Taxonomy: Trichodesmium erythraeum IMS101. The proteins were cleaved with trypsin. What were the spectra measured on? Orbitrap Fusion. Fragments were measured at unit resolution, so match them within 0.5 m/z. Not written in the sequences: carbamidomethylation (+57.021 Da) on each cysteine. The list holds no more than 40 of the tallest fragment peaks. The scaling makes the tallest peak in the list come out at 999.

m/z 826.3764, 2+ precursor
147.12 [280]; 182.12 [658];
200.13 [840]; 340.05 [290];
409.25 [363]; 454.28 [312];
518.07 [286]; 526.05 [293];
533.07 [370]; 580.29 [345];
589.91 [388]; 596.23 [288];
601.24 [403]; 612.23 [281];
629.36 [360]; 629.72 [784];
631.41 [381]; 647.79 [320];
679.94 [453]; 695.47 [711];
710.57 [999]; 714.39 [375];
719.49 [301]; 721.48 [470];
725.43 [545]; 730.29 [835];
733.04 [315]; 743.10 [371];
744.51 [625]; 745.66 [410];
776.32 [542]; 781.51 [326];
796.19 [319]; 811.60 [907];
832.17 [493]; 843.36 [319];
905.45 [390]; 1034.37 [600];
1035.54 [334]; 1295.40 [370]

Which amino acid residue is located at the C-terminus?
Lysine (K)

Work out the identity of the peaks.
* 147.12 = y1 +K
* 776.32 = y7
* 905.45 = y8 +E
* 1034.37 = y9 +E
* 1295.40 = y11 +NF
* 340.05 = b3-17
* 601.24 = b5-17
* 730.29 = b6-17
* 200.13 = a2
* 518.07 = y5 or y9^2
* 1035.54 = y9 isotope

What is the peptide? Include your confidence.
{"QVENFEEEENTGVK": "very high"}

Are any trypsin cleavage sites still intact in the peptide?
None present.

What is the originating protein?
Uncharacterized protein (Tery_3392, Q10Z31), residues 441 to 454.